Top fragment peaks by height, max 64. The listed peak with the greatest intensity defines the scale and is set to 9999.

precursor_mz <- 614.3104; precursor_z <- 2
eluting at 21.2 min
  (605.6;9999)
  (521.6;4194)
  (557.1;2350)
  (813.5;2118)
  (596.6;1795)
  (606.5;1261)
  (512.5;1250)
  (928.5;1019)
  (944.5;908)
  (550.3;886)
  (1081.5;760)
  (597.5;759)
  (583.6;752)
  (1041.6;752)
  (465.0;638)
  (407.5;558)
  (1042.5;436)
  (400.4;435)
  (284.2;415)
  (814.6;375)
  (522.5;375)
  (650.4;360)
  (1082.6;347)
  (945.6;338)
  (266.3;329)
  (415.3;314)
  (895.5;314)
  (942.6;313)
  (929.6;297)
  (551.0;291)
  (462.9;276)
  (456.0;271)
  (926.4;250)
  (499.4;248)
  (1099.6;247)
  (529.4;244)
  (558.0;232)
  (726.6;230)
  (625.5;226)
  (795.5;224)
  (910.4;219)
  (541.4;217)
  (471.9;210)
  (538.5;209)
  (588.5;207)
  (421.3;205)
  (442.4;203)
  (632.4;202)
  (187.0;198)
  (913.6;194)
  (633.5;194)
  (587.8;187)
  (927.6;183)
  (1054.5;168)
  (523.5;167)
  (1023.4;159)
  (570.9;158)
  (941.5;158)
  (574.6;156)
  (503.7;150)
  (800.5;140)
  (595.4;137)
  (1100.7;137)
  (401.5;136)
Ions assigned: 284.2 is y2 +HK | 421.3 is y3 +H | 650.4 is y5 +QT | 813.5 is y6 +Y | 928.5 is y7 +D | 1041.6 is y8 +L | 521.6 is y8(2+) | 415.3 is b4 | 944.5 is b8 | 1081.5 is b9 +H | 266.3 is y2-H2O | 632.4 is y5-H2O | 795.5 is y6-H2O | 910.4 is y7-H2O | 512.5 is y8-H2O(2+) | 550.3 is a5 | 605.6 is precursor-H2O(2+) | 814.6 is y6 isotope | 929.6 is y7 isotope | 945.6 is b8 isotope | 1042.5 is y8 isotope | 1082.6 is b9 isotope
Leading candidate: SVLDYQTHHK
Confidence: 0.99
Backbone bonds with an ion: 7 of 9
Observed mass: 1226.606 Da
Residues the ladder does not order: S1-V2, Q6-T7

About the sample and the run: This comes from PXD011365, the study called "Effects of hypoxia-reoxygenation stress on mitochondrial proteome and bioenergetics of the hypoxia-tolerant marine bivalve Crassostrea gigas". Source species: Magallana gigas. The sample: material: gill mitochondria. Digested with trypsin. Fragmentation by CID. Fragments were measured at unit resolution, so match them within 0.5 m/z.